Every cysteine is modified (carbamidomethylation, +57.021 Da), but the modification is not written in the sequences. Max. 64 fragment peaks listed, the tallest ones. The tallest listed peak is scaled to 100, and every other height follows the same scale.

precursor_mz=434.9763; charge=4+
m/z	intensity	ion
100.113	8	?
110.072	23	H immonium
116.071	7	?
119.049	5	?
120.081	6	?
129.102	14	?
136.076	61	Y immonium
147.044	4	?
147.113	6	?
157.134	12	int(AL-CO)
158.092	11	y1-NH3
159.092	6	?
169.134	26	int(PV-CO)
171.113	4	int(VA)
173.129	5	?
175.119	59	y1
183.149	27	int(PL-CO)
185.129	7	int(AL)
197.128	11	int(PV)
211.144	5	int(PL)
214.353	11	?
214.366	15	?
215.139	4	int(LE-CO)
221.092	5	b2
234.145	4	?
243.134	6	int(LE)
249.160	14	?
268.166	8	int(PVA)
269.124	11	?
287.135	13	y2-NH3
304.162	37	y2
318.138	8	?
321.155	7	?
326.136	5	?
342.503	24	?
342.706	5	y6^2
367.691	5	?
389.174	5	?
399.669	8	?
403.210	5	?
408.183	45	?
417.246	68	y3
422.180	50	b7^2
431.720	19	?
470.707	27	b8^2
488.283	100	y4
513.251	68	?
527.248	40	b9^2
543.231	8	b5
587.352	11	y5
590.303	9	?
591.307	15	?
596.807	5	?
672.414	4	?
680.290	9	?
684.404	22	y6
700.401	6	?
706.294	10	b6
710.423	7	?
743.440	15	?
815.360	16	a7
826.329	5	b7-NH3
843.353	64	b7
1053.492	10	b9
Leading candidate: YGAHNYHPLPVALER
Chance of being right: 99%
Alternatives: n/a
Modified residues: none
Elemental formula: C80H117N23O21
Theoretical neutral mass: 1735.8794 Da
Matched intensity: 66%
Bond coverage: 11 of 14
Measured neutral mass: 1735.876 Da
Residues whose order the peaks leave open: Y1-G2, A3-N5

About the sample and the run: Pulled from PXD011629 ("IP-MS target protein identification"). The sample: material: SDS-PAGE gel band of immunoprecipitate; treatment: immunoprecipitation with monoclonal antibody; extract: antibody pull-down, in-gel digest. The protease used was trypsin. Fragmentation was carried out by HCD.